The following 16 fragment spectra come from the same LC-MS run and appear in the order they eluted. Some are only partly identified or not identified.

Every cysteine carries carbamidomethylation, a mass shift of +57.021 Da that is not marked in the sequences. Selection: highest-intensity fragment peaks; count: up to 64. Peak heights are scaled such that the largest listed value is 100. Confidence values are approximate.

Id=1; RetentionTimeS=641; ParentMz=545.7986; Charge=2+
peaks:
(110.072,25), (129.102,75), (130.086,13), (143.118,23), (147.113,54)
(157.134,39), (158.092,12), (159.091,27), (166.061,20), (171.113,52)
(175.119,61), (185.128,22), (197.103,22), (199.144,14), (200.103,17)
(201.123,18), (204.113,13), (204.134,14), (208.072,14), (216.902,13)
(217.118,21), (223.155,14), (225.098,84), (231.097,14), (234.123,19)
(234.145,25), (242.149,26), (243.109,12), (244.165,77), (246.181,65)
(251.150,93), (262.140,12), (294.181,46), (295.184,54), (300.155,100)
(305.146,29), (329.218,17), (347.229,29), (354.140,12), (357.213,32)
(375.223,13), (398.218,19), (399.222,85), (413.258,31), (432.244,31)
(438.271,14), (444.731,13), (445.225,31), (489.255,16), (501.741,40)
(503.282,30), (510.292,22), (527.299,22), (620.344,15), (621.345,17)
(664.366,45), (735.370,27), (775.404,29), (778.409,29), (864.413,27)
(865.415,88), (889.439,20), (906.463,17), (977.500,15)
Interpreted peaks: 129.102 = y1-H2O | 130.086 = y1-NH3 | 147.113 = y1 | 157.134 = a2 | 185.128 = b2 | 438.271 = y3 | 444.731 = y7-H2O++ | 445.225 = y7-NH3++ | 489.255 = y8++ | 664.366 = y5 | 778.409 = y6 | 889.439 = y7-NH3 | 906.463 = y7 | 977.500 = y8
Candidates, best first:
1. LAQNPEYKK (99%)
PTMs: none
Precursor error: +0.7 ppm
Intensity explained: 20%
Protein: Glutamate dehydrogenase (gdhA, C6EVR5)
Residues: 25-33
Termini: one end was not made by the enzyme
Order not shown by the fragments: P5-E6, Y7-K8

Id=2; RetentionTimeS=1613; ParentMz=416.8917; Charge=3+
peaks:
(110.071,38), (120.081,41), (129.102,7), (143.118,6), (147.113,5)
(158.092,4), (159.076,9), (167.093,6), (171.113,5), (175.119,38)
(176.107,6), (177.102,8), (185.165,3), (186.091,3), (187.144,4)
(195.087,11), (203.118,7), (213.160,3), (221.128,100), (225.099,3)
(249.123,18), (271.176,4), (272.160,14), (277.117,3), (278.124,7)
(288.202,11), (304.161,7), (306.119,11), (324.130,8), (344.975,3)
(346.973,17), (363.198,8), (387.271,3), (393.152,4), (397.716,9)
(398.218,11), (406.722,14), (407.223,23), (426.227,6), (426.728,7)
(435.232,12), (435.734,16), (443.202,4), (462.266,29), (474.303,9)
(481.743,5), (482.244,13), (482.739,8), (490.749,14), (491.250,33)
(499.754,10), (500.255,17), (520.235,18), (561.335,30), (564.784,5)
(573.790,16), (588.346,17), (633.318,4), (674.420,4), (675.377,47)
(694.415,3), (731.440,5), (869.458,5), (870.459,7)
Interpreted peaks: 158.092 = y1-NH3 | 159.076 = b2 | 175.119 = y1 | 271.176 = y2-NH3 | 288.202 = y2 | 387.271 = y3 | 407.223 = y7-H2O++ | 474.303 = y4
Candidates, best first:
1. SAKMEVESVIR (75%)

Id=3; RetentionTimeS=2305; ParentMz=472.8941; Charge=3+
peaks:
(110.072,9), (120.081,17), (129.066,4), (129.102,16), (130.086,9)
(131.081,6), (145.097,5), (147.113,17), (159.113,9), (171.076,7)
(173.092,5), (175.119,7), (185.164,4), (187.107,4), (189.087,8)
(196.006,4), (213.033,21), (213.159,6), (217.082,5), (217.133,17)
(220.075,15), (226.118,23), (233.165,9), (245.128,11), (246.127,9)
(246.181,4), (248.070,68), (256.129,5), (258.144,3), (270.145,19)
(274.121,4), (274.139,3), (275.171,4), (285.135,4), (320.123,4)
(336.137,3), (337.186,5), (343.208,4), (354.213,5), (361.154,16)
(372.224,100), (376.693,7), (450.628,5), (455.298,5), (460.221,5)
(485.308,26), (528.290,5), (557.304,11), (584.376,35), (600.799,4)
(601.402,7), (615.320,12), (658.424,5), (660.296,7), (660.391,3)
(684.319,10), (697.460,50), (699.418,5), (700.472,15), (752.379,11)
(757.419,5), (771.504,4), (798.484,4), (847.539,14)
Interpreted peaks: 110.072 = imm. H | 120.081 = imm. F | 175.119 = y1 | 189.087 = a2 | 217.082 = b2 | 343.208 = y3 | 376.693 = y7++ | 528.290 = y5 | 600.799 = y11++ | 615.320 = y6 | 752.379 = y7
Candidates, best first:
1. TDGFMIHSGQPAR (85%)
PTMs: none
Precursor error: -0.8 ppm
Intensity explained: 12%
Protein: 40S ribosomal protein S3 (A0A0F7SFI7)
Residues: 157-169
Termini: one end was not made by the enzyme
Order not shown by the fragments: T1-D2, G3-I6, G9-Q10, P11-A12

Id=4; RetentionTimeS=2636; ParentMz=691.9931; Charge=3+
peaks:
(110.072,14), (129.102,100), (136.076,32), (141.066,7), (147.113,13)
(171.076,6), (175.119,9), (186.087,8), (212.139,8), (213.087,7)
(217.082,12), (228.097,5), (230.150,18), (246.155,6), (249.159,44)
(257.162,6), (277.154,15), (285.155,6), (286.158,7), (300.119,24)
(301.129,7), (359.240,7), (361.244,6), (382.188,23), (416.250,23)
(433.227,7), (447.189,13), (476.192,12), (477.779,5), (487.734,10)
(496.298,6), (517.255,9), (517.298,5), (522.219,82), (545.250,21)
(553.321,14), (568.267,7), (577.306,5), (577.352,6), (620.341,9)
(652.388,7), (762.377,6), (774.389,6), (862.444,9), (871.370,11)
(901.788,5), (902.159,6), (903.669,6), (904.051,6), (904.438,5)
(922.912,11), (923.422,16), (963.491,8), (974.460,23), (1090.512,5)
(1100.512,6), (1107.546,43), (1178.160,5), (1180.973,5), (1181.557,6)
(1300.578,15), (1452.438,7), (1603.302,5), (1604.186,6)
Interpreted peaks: 110.072 = imm. H | 129.102 = y1-H2O | 136.076 = imm. Y | 147.113 = y1 | 212.139 = b2-H2O | 230.150 = b2 | 382.188 = int PFH | 416.250 = y4 | 487.734 = y9++ | 517.298 = y5 | 545.250 = y10++ | 762.377 = y7 | 774.389 = b6 | 922.912 = y16++ | 974.460 = y9 | 1100.512 = b9 | 1300.578 = y12
Candidates, best first:
1. TKPFHYPNDPDNMTPTAK (90%)
PTMs: none
Precursor error: -2.5 ppm
Intensity explained: 39%
Protein: Large ribosomal subunit protein uL23m (A0A0F7SHD2)
Residues: 311-328
Termini: one end was not made by the enzyme
Order not shown by the fragments: T1-K2, P3-Y6, P7-N8, P10-D11, N12-M13, P15-A17

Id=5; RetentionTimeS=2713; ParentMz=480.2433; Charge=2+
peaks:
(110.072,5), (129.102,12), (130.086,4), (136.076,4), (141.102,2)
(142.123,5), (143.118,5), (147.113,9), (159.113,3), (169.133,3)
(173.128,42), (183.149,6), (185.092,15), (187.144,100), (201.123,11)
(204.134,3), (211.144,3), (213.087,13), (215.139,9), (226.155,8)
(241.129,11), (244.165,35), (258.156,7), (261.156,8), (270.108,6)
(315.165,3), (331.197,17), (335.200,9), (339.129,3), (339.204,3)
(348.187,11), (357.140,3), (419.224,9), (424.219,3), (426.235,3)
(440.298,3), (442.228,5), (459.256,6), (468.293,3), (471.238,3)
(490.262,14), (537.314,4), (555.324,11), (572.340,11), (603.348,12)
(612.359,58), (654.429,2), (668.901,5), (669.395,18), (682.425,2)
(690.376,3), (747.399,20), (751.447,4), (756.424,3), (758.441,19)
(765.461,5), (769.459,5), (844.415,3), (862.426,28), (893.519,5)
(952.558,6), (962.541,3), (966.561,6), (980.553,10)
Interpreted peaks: 129.102 = y1-H2O | 130.086 = y1-NH3 | 147.113 = y1 | 185.092 = a2 | 204.134 = y2 | 213.087 = b2 | 261.156 = y3 | 270.108 = b3 | 339.129 = b4-H2O | 348.187 = y4 | 357.140 = b4 | 419.224 = y5 | 471.238 = precursor-H2O++ | 490.262 = y6 | 603.348 = y7 | 690.376 = y8 | 747.399 = y9 | 844.415 = y10-H2O | 862.426 = y10
Candidates, best first:
1. PDGSLAASGGK (99%)
PTMs: none
Precursor error: +0.1 ppm
Intensity explained: 27%
Protein: G protein beta subunit-like protein (A0A0F7SLI5)
Residues: 231-241
Termini: one end was not made by the enzyme
Order not shown by the fragments: none

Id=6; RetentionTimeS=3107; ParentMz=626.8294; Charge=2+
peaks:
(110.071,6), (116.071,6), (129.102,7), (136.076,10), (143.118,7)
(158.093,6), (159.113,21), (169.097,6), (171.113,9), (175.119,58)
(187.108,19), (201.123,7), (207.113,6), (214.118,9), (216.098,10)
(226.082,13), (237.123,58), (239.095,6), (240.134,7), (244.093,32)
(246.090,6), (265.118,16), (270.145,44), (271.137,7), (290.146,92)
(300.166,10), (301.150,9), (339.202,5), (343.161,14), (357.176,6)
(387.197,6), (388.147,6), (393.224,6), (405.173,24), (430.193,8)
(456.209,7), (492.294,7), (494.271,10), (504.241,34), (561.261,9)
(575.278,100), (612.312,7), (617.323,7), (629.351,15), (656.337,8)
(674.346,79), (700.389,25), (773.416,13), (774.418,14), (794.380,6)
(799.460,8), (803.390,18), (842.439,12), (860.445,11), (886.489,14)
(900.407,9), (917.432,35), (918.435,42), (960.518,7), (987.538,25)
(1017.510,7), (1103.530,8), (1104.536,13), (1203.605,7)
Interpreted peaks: 110.071 = imm. H | 136.076 = imm. Y | 158.093 = y1-NH3 | 175.119 = y1 | 237.123 = a2 | 265.118 = b2 | 393.224 = y3 | 492.294 = y4 | 494.271 = y9++ | 617.323 = precursor-H2O++ | 629.351 = y5 | 700.389 = y6 | 799.460 = y7 | 886.489 = y8 | 987.538 = y9
Candidates, best first:
1. TYTSVAHVFAR at M+1 (99%)
PTMs: none
Intensity explained: 24%
Protein: Fry-like conserved proteins (A0A0F7SK70)
Residues: 1327-1337
Order not shown by the fragments: T1-Y2, F9-A10

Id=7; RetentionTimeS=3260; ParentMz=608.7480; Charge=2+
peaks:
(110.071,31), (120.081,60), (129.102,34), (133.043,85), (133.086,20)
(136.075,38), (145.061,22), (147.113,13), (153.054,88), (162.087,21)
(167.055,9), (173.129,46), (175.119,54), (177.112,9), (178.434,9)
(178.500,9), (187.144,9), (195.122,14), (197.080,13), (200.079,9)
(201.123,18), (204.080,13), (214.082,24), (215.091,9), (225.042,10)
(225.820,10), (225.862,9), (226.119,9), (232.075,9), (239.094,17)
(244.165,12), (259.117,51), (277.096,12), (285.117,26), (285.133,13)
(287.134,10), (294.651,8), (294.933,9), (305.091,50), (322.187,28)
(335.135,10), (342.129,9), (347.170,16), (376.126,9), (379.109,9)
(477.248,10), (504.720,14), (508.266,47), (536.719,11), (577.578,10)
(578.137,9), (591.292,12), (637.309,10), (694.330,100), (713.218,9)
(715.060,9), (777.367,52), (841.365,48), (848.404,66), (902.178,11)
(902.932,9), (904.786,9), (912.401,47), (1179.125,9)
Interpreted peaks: 120.081 = imm. F | 133.043 = imm. C(cam) | 145.061 = b2 | 175.119 = y1 | 277.096 = a3 | 305.091 = b3 | 322.187 = y2 | 376.126 = b4 | 379.109 = int CAM[+15.9949] | 504.720 = y8-CH4SO++ | 508.266 = y3 | 536.719 = y8++ | 637.309 = y4 | 694.330 = y5 | 777.367 = y6-CH4SO | 841.365 = y6 | 848.404 = y7-CH4SO | 912.401 = y7
Candidates, best first:
1. SGCAM[+15.9949]GEWFR (99%)
PTMs: oxidation on M5
Precursor error: +1.1 ppm
Intensity explained: 49%
Protein: ATP synthase subunit alpha (A0A0F7SX45)
Residues: 283-292
Termini: one end was not made by the enzyme
Order not shown by the fragments: S1-G2

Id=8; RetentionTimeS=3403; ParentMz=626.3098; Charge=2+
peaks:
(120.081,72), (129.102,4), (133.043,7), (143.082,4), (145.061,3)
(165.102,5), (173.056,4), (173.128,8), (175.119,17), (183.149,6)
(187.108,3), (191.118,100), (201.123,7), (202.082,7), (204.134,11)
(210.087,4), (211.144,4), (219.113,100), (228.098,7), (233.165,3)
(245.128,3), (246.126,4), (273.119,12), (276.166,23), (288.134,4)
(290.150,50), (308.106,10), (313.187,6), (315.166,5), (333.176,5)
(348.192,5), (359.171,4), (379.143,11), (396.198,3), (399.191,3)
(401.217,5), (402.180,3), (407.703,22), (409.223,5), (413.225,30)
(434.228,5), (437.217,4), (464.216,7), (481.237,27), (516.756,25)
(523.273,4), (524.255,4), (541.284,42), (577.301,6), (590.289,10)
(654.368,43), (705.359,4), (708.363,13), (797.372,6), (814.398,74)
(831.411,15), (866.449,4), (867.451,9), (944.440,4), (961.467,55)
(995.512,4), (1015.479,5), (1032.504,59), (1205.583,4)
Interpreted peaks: 120.081 = imm. F | 133.043 = imm. C(cam) | 175.119 = y1 | 191.118 = a2 | 219.113 = b2 | 276.166 = y2 | 290.150 = b3 | 308.106 = int FC | 379.143 = int AFC | 396.198 = y3-NH3 | 399.191 = y6-NH3++ | 402.180 = int CIQ | 407.703 = y6++ | 409.223 = a4 | 413.225 = y3 | 437.217 = b4 | 481.237 = y7++ | 516.756 = y8++ | 523.273 = y4-H2O | 524.255 = y4-NH3 | 541.284 = y4 | 590.289 = y9++ | 654.368 = y5 | 797.372 = y6-NH3 | 814.398 = y6 | 944.440 = y7-NH3 | 961.467 = y7 | 1015.479 = y8-NH3 | 1032.504 = y8
Candidates, best first:
1. AFAFCIQHTR at M+1 (99%)
PTMs: only the fixed ones
Intensity explained: 80%
Protein: Eukaryotic translation initiation factor 3 subunit A (TIF32, A0A0F7SLV8)
Residues: 190-199
Order not shown by the fragments: none

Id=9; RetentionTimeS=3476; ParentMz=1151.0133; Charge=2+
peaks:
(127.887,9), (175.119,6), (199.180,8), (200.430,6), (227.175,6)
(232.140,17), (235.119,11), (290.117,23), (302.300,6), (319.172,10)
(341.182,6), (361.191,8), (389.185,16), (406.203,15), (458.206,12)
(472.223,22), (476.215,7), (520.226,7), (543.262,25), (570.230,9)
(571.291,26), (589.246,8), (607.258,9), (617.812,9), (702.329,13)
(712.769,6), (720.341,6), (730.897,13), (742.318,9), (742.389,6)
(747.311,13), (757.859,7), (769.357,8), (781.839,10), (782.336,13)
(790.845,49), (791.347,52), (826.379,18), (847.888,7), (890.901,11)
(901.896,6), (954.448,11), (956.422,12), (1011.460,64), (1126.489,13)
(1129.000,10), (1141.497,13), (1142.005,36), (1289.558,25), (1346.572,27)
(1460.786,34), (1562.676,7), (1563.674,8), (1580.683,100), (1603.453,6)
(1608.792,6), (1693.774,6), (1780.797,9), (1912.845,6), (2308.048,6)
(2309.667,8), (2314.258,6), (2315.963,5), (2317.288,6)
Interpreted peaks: 175.119 = y1 | 232.140 = y2 | 235.119 = int PH | 290.117 = b3 | 319.172 = y3 | 361.191 = a4 | 389.185 = b4 | 406.203 = y4 | 520.226 = b5 | 543.262 = y5 | 570.230 = int PHGYD | 589.246 = b6-H2O | 607.258 = b6 | 702.329 = b7-H2O | 720.341 = b7 | 742.318 = y14++ | 769.357 = y7 | 781.839 = y15-H2O++ | 782.336 = y15-NH3++ | 790.845 = y15++ | 791.347 = y15++ 13C | 826.379 = y8 | 890.901 = y17++ | 954.448 = b9 | 956.422 = y18++ | 1126.489 = y11 | 1141.497 = precursor-H2O++ | 1142.005 = precursor-NH3++ | 1289.558 = b12 | 1562.676 = y15-H2O | 1563.674 = y15-H2O 13C | 1580.683 = y15 | 1693.774 = y16 | 1780.797 = y17
Candidates, best first:
1. TGMVMSLPHGYDGQGPEHSSGR at M+1 (99%)
PTMs: none
Intensity explained: 62%
Protein: 2-oxoglutarate dehydrogenase, mitochondrial (A0A0F7SJU1)
Residues: 765-786
Order not shown by the fragments: T1-M3, G10-Y11, G13-Q14, P16-E17

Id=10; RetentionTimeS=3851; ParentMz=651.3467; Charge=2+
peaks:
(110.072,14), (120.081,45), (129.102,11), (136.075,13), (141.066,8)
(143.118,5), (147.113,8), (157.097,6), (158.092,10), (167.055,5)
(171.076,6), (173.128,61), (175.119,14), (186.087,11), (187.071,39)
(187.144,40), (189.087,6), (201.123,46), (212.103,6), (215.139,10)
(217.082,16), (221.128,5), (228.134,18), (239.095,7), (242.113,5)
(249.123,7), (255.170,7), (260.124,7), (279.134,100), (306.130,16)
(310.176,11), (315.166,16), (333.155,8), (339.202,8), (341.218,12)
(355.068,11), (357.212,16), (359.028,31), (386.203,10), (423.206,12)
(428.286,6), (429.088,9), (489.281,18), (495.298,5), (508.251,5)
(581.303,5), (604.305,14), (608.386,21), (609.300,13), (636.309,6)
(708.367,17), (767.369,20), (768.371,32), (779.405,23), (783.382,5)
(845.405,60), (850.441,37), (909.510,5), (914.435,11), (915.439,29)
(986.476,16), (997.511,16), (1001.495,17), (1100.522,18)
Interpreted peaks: 136.075 = imm. Y | 212.103 = b2 | 279.134 = y2 | 508.251 = b4-NH3 | 779.405 = b7-NH3 | 909.510 = b8
Candidates, best first:
1. NPAK[+114.0429]LASLNPY (45%)

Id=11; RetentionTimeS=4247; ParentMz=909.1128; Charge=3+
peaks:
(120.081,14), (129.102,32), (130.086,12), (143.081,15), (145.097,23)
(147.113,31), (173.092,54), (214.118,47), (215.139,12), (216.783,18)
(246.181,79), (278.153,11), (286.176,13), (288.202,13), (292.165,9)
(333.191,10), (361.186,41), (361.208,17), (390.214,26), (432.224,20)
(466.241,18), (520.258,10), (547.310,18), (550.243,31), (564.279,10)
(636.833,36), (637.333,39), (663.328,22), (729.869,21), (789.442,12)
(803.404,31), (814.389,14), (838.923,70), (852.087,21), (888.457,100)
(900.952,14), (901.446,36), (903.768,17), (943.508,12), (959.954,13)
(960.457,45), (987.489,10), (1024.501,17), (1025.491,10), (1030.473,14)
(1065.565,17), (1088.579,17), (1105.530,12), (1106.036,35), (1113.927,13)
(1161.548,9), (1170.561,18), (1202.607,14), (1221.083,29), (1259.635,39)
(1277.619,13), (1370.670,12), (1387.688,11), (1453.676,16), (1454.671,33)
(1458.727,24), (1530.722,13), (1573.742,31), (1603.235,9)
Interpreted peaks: 120.081 = imm. F | 129.102 = y1-H2O | 130.086 = y1-NH3 | 145.097 = a2 | 147.113 = y1 | 173.092 = b2 | 278.153 = y2 | 286.176 = b3 | 564.279 = y5 | 636.833 = b11++ | 637.333 = b11++ 13C | 959.954 = y19++ | 1105.530 = y21++ | 1161.548 = y22-NH3++ | 1453.676 = y15
Candidates, best first:
1. TALTEYKPRPN[+0.9840]GAFGTGDNGLTNAMK (85%)
PTMs: deamidation on N11
Precursor error: -0.4 ppm
Intensity explained: 22%
Protein: Ubiquitin carboxyl-terminal hydrolase (A0A0F7SXA1)
Residues: 555-580
Order not shown by the fragments: T1-A2, T4-E5, Y6-K7, P8-N11, G12-L21, T22-A24

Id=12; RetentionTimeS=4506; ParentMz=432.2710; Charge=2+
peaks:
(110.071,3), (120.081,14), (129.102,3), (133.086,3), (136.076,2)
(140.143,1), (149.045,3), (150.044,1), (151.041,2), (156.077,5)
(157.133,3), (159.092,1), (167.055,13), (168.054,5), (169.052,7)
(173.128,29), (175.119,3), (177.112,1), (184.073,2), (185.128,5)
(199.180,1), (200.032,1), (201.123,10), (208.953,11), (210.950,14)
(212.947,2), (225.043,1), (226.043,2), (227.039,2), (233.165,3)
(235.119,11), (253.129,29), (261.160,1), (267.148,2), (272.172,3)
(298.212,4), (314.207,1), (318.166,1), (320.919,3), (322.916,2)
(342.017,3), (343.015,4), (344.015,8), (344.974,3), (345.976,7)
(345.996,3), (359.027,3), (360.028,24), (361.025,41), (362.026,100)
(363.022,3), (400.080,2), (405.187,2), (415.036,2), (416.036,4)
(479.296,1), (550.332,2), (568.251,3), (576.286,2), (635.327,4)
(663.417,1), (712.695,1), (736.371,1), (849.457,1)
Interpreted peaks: 110.071 = imm. H | 156.077 = y1 | 173.128 = a2 | 201.123 = b2 | 235.119 = y2-H2O | 253.129 = y2 | 314.207 = b3 | 479.296 = y4 | 550.332 = y5 | 663.417 = y6
Candidates, best first:
1. TVIALIPH (70%)

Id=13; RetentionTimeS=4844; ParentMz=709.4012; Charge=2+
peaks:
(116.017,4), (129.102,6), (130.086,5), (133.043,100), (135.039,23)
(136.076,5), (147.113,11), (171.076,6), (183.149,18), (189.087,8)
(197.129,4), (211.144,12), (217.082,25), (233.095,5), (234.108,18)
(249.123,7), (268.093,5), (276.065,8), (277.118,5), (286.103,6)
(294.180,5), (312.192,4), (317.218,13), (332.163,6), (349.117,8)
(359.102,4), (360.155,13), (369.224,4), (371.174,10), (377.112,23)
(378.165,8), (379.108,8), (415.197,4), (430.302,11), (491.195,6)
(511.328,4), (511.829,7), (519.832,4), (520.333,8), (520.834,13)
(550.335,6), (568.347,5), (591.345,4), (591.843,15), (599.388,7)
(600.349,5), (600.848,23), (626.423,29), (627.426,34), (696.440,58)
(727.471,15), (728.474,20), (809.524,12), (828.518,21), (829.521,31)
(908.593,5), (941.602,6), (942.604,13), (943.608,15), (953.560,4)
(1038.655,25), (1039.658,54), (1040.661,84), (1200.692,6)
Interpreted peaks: 129.102 = y1-H2O | 130.086 = y1-NH3 | 147.113 = y1 | 249.123 = a2 | 277.118 = b2 | 360.155 = b3-H2O | 378.165 = b3 | 491.195 = b4-H2O | 599.388 = y4 | 696.440 = y5 | 809.524 = y6 | 908.593 = y7
Candidates, best first:
1. EFTMVLPPLK[+114.0429]K at M+1 (90%)
PTMs: a diglycine remnant of ubiquitin on K10
Intensity explained: 15%
Protein: Uncharacterized protein (A0A0F7SWH0)
Residues: 228-238
Order not shown by the fragments: E1-F2, P8-K10

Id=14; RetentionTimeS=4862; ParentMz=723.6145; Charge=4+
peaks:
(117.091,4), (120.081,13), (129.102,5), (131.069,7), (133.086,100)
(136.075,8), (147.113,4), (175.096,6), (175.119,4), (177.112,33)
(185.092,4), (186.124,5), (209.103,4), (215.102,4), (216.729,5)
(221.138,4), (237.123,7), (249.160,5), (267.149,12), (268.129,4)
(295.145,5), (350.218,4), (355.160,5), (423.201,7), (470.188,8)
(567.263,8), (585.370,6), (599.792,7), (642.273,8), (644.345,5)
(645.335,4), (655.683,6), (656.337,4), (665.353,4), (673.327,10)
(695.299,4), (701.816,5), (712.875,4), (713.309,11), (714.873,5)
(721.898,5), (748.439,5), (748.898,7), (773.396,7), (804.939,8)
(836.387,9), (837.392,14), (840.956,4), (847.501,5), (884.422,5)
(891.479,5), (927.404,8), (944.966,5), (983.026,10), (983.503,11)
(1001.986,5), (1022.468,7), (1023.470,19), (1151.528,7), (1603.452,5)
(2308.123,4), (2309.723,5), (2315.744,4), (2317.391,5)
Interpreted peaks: 129.102 = y1-H2O | 147.113 = y1 | 355.160 = b3 | 470.188 = b4 | 642.273 = b6 | 655.683 = y17+++ | 656.337 = y10++ | 695.299 = b7-H2O | 712.875 = y11++ | 713.309 = b7 | 804.939 = y13++ | 884.422 = y6 | 927.404 = b9 | 983.026 = y17++
Candidates, best first:
1. PEQDTAAVDPSTALALNTIVDDHK[+114.0429]QK (90%)
PTMs: a diglycine remnant of ubiquitin on K24
Precursor error: -0.7 ppm
Intensity explained: 17%
Protein: Uncharacterized conserved protein (A0A0F7SU80)
Residues: 312-337
Termini: one end was not made by the enzyme
Order not shown by the fragments: P1-Q3, T5-A6, V8-D9, P10-A13, L14-A15, N17-V20, D21-Q25

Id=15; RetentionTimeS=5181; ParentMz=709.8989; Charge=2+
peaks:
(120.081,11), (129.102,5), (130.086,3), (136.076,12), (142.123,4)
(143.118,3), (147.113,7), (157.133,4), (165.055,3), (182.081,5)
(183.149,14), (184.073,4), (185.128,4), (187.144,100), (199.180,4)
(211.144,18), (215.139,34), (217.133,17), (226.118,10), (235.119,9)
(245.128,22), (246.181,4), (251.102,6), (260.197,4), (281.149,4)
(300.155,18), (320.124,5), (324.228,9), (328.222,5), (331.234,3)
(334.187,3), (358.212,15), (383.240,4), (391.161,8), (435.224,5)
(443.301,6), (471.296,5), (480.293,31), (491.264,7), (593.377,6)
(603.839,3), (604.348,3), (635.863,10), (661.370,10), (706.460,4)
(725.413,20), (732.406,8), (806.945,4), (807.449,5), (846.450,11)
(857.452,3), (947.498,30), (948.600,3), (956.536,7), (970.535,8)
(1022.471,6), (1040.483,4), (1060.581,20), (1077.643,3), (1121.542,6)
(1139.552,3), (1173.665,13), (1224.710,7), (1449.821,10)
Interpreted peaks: 120.081 = imm. F | 129.102 = y1-H2O | 130.086 = y1-NH3 | 147.113 = y1 | 217.133 = a2 | 245.128 = b2 | 260.197 = y2 | 324.228 = int PLL | 328.222 = int LLT | 331.234 = y3 | 358.212 = b3 | 443.301 = a4 | 471.296 = b4 | 491.264 = y4 | 604.348 = y5 | 635.863 = y12++ | 661.370 = y6 | 732.406 = y7 | 846.450 = y8 | 947.498 = y9 | 1060.581 = y10 | 1173.665 = y11
Candidates, best first:
1. FPLLTNAGLCALK at M+1 (99%)
PTMs: only the fixed ones
Intensity explained: 35%
Protein: Peptidyl-prolyl cis-trans isomerase D (A0A0F7SIT2)
Residues: 273-285
Order not shown by the fragments: none

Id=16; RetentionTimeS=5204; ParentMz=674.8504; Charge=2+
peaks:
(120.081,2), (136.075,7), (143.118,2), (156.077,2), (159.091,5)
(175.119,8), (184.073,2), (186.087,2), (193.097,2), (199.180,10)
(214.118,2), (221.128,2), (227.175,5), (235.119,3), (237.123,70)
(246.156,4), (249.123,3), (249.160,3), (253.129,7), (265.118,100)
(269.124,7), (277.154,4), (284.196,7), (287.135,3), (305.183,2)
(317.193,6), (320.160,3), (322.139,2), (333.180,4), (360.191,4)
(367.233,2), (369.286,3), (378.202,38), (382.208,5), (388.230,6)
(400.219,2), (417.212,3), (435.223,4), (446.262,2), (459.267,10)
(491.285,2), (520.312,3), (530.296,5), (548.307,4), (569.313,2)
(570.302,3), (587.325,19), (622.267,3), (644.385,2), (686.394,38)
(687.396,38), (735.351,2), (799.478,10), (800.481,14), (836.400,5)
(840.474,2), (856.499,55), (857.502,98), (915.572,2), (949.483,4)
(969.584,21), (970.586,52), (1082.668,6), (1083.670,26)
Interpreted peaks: 186.087 = b2 | 269.124 = b3-H2O | 287.135 = b3 | 305.183 = y3 | 382.208 = b4-H2O | 400.219 = b4 | 622.267 = y6 | 735.351 = y7 | 836.400 = y8 | 949.483 = y9
Candidates, best first:
1. [+43.0058]-AATLLTLSDDGTK (35%)

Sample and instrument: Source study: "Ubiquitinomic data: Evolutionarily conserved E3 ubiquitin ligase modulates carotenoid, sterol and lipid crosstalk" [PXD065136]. Sample: Phaffia rhodozyma. Proteins were extracted from 12 h cultures in urea buffer, alkylated with iodoacetamide, digested with trypsin and desalted on C18. K-ε-GG peptides were enriched by antibody. Analysis used nanoLC C18 on a Q Exactive HF-X in positive mode, DDA top20 with HCD. Digested with trypsin. Setup: Q Exactive HF-X, HCD.